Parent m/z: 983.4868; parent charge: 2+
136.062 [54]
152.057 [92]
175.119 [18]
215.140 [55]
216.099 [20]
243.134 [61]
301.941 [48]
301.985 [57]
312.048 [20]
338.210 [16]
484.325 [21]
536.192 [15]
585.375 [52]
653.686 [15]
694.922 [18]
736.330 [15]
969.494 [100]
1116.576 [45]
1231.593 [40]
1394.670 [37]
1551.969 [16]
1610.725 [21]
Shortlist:
1. ELLSQYDFPGDDTPIVR selected as M+1 (prob. 70%)
2. ELLSEYDFPGDDTPVIR (prob. 15%)
The fragments do not clearly separate these candidates.
Assignments for the leading candidate: 175.119 is y1, 484.325 is y4, 585.375 is y5, 969.494 is y9, 1116.576 is y10, 1231.593 is y11, 1394.670 is y12, 243.134 is b2, 338.210 is b3-H2O, 215.140 is a2, 216.099 is int SQ

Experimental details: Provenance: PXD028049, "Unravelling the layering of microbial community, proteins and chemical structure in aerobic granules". Sample details: organism: microbial community (aerobic granular sludge); extract: cation exchange resin layer extraction, protein. Digestion: trypsin. Acquisition was done on Q Exactive HF.